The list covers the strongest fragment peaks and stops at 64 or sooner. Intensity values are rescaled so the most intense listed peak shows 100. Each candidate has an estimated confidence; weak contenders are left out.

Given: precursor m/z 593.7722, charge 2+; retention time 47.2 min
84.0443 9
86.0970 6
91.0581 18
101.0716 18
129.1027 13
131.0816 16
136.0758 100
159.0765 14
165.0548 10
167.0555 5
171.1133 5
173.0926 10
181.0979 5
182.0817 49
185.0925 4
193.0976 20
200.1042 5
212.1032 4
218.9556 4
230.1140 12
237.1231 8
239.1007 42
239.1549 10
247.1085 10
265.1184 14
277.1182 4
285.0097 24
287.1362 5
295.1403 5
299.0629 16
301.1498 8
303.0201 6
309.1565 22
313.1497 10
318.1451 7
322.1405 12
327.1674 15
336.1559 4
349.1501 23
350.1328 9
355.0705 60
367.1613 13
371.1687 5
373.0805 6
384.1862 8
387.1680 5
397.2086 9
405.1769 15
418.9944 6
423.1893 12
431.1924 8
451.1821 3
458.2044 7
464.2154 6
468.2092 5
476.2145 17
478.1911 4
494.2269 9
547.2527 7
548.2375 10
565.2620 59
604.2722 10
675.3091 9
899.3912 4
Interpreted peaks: 182.0817 is y1, 239.1007 is y2, 367.1613 is y3, 468.2092 is y4, 565.2620 is y5, 159.0765 is b2, 322.1405 is b3, 423.1893 is b4, 494.2269 is b5, 349.1501 is y3-H2O, 350.1328 is y3-NH3, 451.1821 is y4-NH3, 547.2527 is y5-H2O, 548.2375 is y5-NH3, 675.3091 is y6-H2O, 405.1769 is b4-H2O, 476.2145 is b5-H2O, 604.2722 is b6-H2O, 131.0816 is a2, 173.0926 is internal TA, 200.1042 is internal AQ, 212.1032 is internal TQ-H2O, 230.1140 is internal TQ, 237.1231 is internal YT-CO, 247.1085 is internal YT-H2O, 265.1184 is internal YT, 287.1362 is internal TQG, 301.1498 is internal TAQ, 309.1565 is internal QPT-H2O, 318.1451 is internal AYT-H2O, 327.1674 is internal QPT, 336.1559 is internal AYT, 384.1862 is internal PTQG, 464.2154 is internal YTAQ, 84.0443 is Imm-Q-NH3, 101.0716 is Imm-Q, 136.0758 is Imm-Y
Candidates:
* SAYTAQPTQGY (99%)
PTMs: none
Elemental formula: C52H75N13O19
Calculated mass: 1185.5302 Da
Intensity explained: 68%
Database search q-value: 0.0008
Protein match: RNA-binding protein EWS (EWSR1, Q01844)
Location: 19-29
Protein's organism: Homo sapiens
Neutral mass: 1185.530 Da

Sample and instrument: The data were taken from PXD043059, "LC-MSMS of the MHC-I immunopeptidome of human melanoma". Sample species: Homo sapiens. The sample: extract: MHC class I immunoprecipitated peptides. Measurement was carried out with no protease digestion. Which instrument? orbitrap.